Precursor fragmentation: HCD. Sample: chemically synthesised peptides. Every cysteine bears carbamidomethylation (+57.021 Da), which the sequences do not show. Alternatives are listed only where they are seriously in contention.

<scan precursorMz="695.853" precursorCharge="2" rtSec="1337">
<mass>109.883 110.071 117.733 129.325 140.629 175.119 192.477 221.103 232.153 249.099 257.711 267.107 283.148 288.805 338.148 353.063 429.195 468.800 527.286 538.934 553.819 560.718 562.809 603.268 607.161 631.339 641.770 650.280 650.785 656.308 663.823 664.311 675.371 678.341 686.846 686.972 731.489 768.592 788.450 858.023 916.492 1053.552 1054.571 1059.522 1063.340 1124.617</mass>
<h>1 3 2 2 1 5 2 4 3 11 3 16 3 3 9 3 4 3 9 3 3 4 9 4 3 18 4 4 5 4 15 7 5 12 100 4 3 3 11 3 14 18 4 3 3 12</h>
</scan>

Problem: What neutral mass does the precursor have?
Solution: The neutral mass is 1389.691 Da, from (m/z − 1.00728) × 2.

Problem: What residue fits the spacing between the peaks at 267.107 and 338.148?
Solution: For a gap of 71.041, the match is alanine (A), with residue mass 71.037.

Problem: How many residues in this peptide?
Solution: It has 11 residues.

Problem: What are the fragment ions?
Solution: 175.12 is y(1) +R | 675.37 is y(5) | 788.45 is y(6) +I | 916.49 is y(7) +Q | 1053.55 is y(8) +H | 527.29 is y(8)^2 | 1124.62 is y(9) +A | 562.81 is y(9)^2 | 631.34 is y(10)^2 +H | 267.11 is b(2) +EH | 338.15 is b(3) +A | 603.27 is b(5) +HQ | 249.10 is b(2)-H2O | 686.85 is precursor-H2O^2 | 110.07 is imm H

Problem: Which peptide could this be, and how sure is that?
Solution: EHAHQIQMLQR (secure)